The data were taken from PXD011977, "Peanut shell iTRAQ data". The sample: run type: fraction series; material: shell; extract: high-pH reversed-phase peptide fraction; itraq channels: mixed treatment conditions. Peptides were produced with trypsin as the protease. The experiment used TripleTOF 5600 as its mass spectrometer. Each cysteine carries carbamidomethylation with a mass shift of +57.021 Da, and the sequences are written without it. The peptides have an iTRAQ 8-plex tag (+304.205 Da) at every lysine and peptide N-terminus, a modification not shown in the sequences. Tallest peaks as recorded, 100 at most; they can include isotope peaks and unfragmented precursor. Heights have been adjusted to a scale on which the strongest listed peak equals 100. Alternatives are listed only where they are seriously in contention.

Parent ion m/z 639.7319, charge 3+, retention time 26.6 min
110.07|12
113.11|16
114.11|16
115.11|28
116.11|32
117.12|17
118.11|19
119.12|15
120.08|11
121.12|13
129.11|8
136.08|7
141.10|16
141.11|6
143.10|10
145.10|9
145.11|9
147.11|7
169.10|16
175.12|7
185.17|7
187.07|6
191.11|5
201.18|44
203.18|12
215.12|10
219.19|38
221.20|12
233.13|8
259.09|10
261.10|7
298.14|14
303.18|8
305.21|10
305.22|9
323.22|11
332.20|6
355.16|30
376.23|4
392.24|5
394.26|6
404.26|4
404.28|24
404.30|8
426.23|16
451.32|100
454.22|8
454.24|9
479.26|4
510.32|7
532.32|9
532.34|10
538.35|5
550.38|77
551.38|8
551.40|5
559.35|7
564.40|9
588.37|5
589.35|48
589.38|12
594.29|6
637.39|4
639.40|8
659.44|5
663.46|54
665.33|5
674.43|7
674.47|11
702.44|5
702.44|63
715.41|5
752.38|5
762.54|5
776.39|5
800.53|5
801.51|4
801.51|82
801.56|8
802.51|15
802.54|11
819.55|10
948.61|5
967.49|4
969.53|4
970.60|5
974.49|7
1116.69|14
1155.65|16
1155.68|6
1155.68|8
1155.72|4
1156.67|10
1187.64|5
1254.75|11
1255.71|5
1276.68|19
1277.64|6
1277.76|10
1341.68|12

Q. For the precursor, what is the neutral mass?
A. 1916.174 Da, found by subtracting 1.00728 from the m/z and multiplying the difference by 3.

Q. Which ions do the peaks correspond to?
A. tag reporter 113.11, tag reporter 114.11, tag reporter 115.11, tag reporter 116.11, tag reporter 117.12, tag reporter 118.11, tag reporter 119.12, tag reporter 121.12, int. PA-CO 141.10, int. PA 169.10, int. PAEG 355.16, b1 404.28, y1 451.32, y7++ 510.32, b2 532.34, y2 550.38, b3 589.35, y3 663.46, b4 702.44, y4 762.54, b5 801.51, y5-NH3 802.54, y5 819.55, y6 948.61, y8 1116.69, b9 1155.68, b10 1254.75

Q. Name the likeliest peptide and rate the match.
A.
#1 VQGIVPAEGVIVK - near certain

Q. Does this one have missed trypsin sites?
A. No missed cleavages.